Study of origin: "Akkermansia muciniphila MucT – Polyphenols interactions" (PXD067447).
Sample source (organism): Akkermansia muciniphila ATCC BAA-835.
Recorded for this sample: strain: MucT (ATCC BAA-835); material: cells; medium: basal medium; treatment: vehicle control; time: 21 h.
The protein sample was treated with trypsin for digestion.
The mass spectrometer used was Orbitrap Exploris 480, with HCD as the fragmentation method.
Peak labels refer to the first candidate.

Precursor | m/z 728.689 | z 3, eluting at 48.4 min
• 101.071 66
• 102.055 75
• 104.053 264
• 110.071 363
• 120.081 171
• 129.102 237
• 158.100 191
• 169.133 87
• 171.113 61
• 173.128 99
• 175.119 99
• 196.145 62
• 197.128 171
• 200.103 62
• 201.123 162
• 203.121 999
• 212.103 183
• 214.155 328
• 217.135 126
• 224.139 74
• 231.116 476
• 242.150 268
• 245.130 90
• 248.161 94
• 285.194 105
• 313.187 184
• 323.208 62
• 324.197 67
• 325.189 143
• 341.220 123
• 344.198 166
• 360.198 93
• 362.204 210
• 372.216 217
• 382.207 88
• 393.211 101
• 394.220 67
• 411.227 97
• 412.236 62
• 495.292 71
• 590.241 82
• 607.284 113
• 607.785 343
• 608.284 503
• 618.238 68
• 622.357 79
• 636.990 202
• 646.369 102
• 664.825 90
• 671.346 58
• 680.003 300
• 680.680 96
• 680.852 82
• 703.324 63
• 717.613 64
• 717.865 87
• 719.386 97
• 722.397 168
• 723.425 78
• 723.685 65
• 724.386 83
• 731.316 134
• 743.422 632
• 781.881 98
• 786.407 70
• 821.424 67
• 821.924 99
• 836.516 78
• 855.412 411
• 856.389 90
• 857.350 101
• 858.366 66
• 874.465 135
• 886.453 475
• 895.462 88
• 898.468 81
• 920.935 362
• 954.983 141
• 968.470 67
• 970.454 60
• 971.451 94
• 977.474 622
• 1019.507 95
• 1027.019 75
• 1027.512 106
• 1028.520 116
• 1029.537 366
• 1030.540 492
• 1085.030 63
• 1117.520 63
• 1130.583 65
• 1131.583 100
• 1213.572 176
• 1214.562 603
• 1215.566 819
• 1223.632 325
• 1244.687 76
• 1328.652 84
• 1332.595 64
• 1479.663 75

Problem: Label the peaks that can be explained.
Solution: y2+ at 248.16, y3+ at 362.20, y5+ at 622.36, y7+ at 898.47, y10+ at 1223.63, y11++ at 680.85, y13++ at 781.88, y14++ at 855.41, y15++ at 920.94, y16++ at 977.47, y17++ at 1027.02, b2+ at 231.12, b3+ at 344.20, y1-H2O+ at 129.10, y16-H2O++ at 968.47, a2+ at 203.12, Imm-E at 102.06, Imm-M at 104.05, Imm-H at 110.07, Imm-F at 120.08, y17++ 13C at 1027.51

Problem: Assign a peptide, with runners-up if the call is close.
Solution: {"MVLMFSDHPDIFEFINTK": "99%"}